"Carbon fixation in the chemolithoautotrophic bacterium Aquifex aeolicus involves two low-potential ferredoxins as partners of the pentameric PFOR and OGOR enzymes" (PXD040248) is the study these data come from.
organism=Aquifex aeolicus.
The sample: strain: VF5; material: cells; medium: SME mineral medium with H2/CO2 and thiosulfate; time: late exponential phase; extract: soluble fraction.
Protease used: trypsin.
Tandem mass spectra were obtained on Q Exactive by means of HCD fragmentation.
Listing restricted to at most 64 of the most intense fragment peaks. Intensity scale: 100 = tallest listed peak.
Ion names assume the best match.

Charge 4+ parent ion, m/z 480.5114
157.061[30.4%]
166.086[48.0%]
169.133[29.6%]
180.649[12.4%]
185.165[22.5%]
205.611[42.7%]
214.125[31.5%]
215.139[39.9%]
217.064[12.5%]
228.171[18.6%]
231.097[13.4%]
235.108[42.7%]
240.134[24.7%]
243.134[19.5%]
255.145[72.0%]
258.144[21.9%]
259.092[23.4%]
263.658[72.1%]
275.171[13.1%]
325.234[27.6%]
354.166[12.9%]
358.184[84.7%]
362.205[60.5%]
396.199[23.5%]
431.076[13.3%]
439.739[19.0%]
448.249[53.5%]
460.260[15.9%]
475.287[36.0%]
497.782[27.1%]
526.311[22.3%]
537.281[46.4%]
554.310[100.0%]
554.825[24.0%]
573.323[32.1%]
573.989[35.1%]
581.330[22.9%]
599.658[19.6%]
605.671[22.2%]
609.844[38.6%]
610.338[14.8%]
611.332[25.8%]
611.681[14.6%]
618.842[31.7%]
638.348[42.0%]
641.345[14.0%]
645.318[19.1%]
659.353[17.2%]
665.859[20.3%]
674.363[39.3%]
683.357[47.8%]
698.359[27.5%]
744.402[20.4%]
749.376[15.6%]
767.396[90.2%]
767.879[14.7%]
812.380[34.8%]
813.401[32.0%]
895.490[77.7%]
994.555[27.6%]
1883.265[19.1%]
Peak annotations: 275.171: y2 +QK, 362.205: y3 +S, 475.287: y4 +L, 638.348: y5 +Y, 767.396: y6 +E, 895.490: y7 +K, 448.249: y7^2, 994.555: y8 +V, 497.782: y8^2, 618.842: y10^2 +EI, 573.323: y14^3, 611.332: y15^3 +N, 358.184: b3 +SNR, 554.310: b5 +PV, 683.357: b6 +E, 812.380: b7 +E, 641.345: b11^2, 258.144: y2-17, 749.376: y6-18, 439.739: y7-17^2, 609.844: y10-18^2, 610.338: y10-17^2, 674.363: y11-18^2, 537.281: b5-17, 526.311: a5, 215.139: EI-28 internal, 228.171: VK internal, 231.097: EE-28 internal, 243.134: EI internal, 259.092: EE internal
Peptide call: SNRPVEEIVKEYLSQK
ID confidence: almost certain
Could also be: -
Modified residues: none | Molecular formula: C84H139N23O28 | Calculated mass: 1918.0160 Da | Mass error: +0.3 ppm | Backbone bonds with an ion: 13 of 15 | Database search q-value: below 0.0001 | Taxon: Aquifex aeolicus | Precursor neutral mass: 1918.016 Da | Residues whose order the peaks leave open: P4-V5, Q15-K16